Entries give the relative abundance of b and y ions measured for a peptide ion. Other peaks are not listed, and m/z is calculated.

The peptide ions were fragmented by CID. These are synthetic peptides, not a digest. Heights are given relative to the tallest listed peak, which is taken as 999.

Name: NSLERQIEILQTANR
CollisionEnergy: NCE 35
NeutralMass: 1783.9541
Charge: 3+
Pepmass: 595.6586
mz: [175.119, 202.082, 289.162, 295.156, 315.166, 351.698, 360.199, 364.688, 408.240, 421.230, 444.209, 461.247, 472.762, 485.751, 529.304, 542.293, 589.305, 598.835, 662.865, 671.383, 702.389, 713.388, 728.369, 735.905, 748.907, 792.447, 805.928, 815.473, 841.453, 944.516, 970.495, 1083.579, 1196.663]
int: [20, 10, 110, 30, 40, 80, 380, 20, 70, 60, 30, 440, 20, 270, 50, 999, 679, 10, 549, 20, 170, 430, 40, 90, 110, 90, 70, 70, 50, 40, 130, 170, 40]
annotation: ["y1", "b2", "y2", "y5++", "b3", "y6++", "y3", "b6++", "y7++", "b7++", "b4", "y4", "y8++", "b8++", "y9++", "b9++", "y5", "b10++", "b11++", "y11++", "y6", "b12++", "b6", "y12++", "b13++", "y13++", "b14++", "y7", "b7", "y8", "b8", "b9", "b10"]

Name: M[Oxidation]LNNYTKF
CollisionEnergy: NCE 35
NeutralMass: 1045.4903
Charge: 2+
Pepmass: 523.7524
mz: [166.086, 261.127, 294.181, 375.170, 393.693, 395.229, 441.213, 450.235, 489.213, 558.292, 652.276, 672.335, 753.324, 786.378, 881.419, 899.462]
int: [500, 274, 564, 129, 48, 467, 564, 161, 210, 258, 516, 322, 999, 902, 677, 97]
annotation: ["y1", "b2", "y2", "b3", "y6++", "y3", "b7++", "y7++", "b4", "y4", "b5", "y5", "b6", "y6", "b7", "y7"]

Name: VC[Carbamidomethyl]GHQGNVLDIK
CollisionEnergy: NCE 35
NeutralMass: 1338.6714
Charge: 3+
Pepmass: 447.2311
mz: [130.602, 147.113, 260.106, 291.626, 375.224, 377.158, 426.693, 454.187, 483.235, 488.308, 512.283, 540.793, 582.245, 587.376, 620.809, 701.419, 753.310, 758.441, 852.378, 886.499]
int: [10, 40, 619, 30, 30, 60, 150, 40, 40, 90, 30, 999, 10, 30, 559, 20, 40, 30, 20, 10]
annotation: ["y2++", "y1", "b2", "b5++", "y3", "b7++", "b8++", "b4", "b9++", "y4", "y9++", "y10++", "b5", "y5", "y11++", "y6", "b7", "y7", "b8", "y8"]

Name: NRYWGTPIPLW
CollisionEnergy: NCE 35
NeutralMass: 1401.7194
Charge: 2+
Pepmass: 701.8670
mz: [205.097, 271.151, 318.181, 415.234, 434.215, 543.280, 599.822, 620.294, 625.371, 677.315, 726.419, 778.363, 783.440, 969.519, 988.500, 1132.583, 1198.637]
int: [20, 10, 30, 659, 20, 70, 140, 80, 160, 20, 20, 200, 50, 20, 999, 20, 90]
annotation: ["y1", "b2", "y2", "y3", "b3", "b9++", "b10++", "b4", "y5", "b5", "y6", "b6", "y7", "y8", "b8", "y9", "b10"]

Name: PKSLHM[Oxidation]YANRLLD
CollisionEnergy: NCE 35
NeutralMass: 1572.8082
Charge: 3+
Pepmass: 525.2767
mz: [157.097, 226.155, 247.129, 282.169, 313.187, 315.682, 351.201, 355.686, 360.213, 426.271, 432.732, 437.218, 472.737, 506.250, 516.314, 563.330, 574.779, 607.809, 630.357, 631.322, 664.351, 674.838, 701.394, 710.365, 720.893, 738.885, 864.457, 1011.493]
int: [18, 105, 140, 88, 105, 35, 18, 140, 35, 158, 35, 210, 263, 666, 999, 228, 210, 105, 210, 140, 333, 964, 579, 53, 789, 561, 245, 53]
annotation: ["b3++", "b2", "y2", "b5++", "b3", "y5++", "y6++", "b6++", "y3", "b4", "y7++", "b7++", "b8++", "y8++", "y4", "b5", "y9++", "b10++", "y5", "y10++", "b11++", "y11++", "y6", "b6", "b12++", "y12++", "y7", "y8"]

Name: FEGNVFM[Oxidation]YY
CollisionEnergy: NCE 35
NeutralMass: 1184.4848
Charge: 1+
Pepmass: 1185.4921
mz: [345.145, 448.183, 492.180, 547.251, 639.248, 694.320, 738.317, 841.355, 852.360, 909.381, 1004.418, 1038.424]
int: [20, 40, 110, 130, 350, 220, 70, 460, 40, 210, 999, 20]
annotation: ["y2", "b4", "y3", "b5", "y4", "b6", "y5", "b7", "y6", "y7", "b8", "y8"]

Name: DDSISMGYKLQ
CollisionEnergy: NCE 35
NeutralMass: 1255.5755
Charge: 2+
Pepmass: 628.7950
mz: [231.061, 260.160, 318.093, 370.194, 388.255, 431.177, 470.252, 499.218, 513.768, 518.209, 551.319, 555.760, 571.282, 608.340, 649.250, 706.271, 739.381, 826.413, 869.335, 939.497, 997.430, 1026.529, 1110.514]
int: [57, 371, 128, 100, 400, 171, 57, 185, 114, 214, 228, 528, 400, 928, 157, 128, 414, 999, 599, 86, 400, 43, 885]
annotation: ["b2", "y2", "b3", "y6++", "y3", "b4", "y8++", "b9++", "y9++", "b5", "y4", "b10++", "y10++", "y5", "b6", "b7", "y6", "y7", "b8", "y8", "b9", "y9", "b10"]

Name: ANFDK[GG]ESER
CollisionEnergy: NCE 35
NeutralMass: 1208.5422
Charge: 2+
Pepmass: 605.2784
mz: [175.119, 186.087, 304.162, 333.156, 381.691, 391.194, 439.204, 448.183, 512.738, 518.223, 520.236, 569.760, 690.321, 762.374, 819.363, 877.401, 906.395, 1024.469, 1035.438]
int: [40, 60, 80, 80, 40, 350, 30, 100, 999, 30, 370, 220, 140, 360, 120, 330, 50, 240, 150]
annotation: ["y1", "b2", "y2", "b3", "y5++", "y3", "y6++", "b4", "y7++", "b8++", "y4", "y8++", "b5", "y5", "b6", "y6", "b7", "y7", "b8"]

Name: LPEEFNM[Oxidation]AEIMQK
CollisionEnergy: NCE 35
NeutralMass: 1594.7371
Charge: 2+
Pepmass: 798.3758
mz: [275.171, 340.187, 360.191, 406.212, 433.709, 469.229, 519.296, 564.265, 616.298, 628.786, 648.339, 693.307, 719.376, 730.341, 741.834, 866.411, 877.376, 948.413, 980.454, 1077.456, 1127.522, 1190.540, 1256.565, 1321.580, 1385.608, 1449.639, 1482.660]
int: [70, 60, 30, 240, 10, 100, 230, 20, 60, 20, 110, 40, 150, 70, 999, 70, 40, 50, 280, 230, 260, 300, 140, 90, 140, 110, 20]
annotation: ["y2", "b3", "y6++", "y3", "y7++", "b4", "y4", "y9++", "b5", "y10++", "y5", "y11++", "y6", "b6", "y12++", "y7", "b7", "b8", "y8", "b9", "y9", "b10", "y10", "b11", "y11", "b12", "y12"]

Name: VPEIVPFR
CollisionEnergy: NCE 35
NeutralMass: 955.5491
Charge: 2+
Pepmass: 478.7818
mz: [175.119, 197.128, 322.187, 326.171, 419.240, 429.248, 439.255, 518.309, 538.324, 631.393, 760.435, 857.488]
int: [30, 30, 20, 50, 160, 999, 80, 110, 50, 100, 110, 20]
annotation: ["y1", "b2", "y2", "b3", "y3", "y7++", "b4", "y4", "b5", "y5", "y6", "y7"]

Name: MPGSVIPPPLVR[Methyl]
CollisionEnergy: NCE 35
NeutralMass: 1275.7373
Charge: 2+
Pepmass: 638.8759
mz: [189.135, 229.101, 286.122, 346.726, 373.154, 403.268, 452.803, 472.222, 496.319, 498.340, 524.829, 573.356, 585.307, 595.393, 682.359, 692.445, 805.529, 904.598, 991.630, 1048.651, 1088.617]
int: [40, 30, 30, 30, 20, 20, 10, 110, 20, 30, 30, 80, 430, 100, 10, 999, 290, 60, 20, 30, 90]
annotation: ["y1", "b2", "b3", "y6++", "b4", "y7++", "y8++", "b5", "y9++", "y4", "y10++", "y11++", "b6", "y5", "b7", "y6", "y7", "y8", "y9", "y10", "b11"]